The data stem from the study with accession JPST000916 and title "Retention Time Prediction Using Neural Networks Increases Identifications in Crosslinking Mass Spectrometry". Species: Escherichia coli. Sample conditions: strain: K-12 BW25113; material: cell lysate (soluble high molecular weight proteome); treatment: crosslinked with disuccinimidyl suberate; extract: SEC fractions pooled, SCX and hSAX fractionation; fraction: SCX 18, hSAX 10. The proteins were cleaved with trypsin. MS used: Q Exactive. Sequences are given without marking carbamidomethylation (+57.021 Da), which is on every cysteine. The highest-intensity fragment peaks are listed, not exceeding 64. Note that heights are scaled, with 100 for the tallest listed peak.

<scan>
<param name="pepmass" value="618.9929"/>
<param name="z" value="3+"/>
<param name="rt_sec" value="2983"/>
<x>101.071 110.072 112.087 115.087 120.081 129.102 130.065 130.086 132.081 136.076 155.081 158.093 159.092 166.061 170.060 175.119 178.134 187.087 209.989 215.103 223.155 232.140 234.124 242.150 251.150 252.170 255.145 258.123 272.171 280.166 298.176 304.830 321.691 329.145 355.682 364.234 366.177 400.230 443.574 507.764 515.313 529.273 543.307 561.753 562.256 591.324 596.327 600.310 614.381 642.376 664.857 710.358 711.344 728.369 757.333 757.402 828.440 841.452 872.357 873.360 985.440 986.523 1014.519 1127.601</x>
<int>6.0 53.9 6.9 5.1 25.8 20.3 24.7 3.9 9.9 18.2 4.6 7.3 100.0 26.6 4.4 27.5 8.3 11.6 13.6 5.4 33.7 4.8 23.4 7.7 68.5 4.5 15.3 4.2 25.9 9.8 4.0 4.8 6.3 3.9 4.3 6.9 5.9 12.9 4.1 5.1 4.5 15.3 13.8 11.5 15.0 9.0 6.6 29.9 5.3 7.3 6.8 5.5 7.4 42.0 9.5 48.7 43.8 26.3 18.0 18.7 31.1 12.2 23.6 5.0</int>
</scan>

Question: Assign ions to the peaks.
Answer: 175.119 [y1 +R]; 272.171 [y2 +P]; 400.230 [y3 +Q]; 529.273 [y4 +E]; 600.310 [y5 +A]; 728.369 [y6 +Q]; 841.452 [y7 +L]; 543.307 [b5]; 642.376 [b6 +V]; 321.691 [b6++]; 757.402 [b7 +D]; 828.440 [b8 +A]; 1014.519 [b9 +W]; 507.764 [b9++]; 1127.601 [b10 +L]; 158.093 [y1-NH3]; 255.145 [y2-NH3]; 710.358 [y6-H2O]; 711.344 [y6-NH3]; 355.682 [y6-H2O++]; 515.313 [a5]; 614.381 [a6]; 986.523 [a9]; 215.103 [internal VD]; 242.150 [internal LQ]; 258.123 [internal AW]; 329.145 [internal QAE]; 101.071 [Imm-Q]; 112.087 [Imm-R-NH3]; 159.092 [Imm-W]

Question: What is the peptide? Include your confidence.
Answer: RAMIAVDAWLQAEQPR [secure, 99%]

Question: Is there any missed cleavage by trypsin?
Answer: 1 skipped, after R1.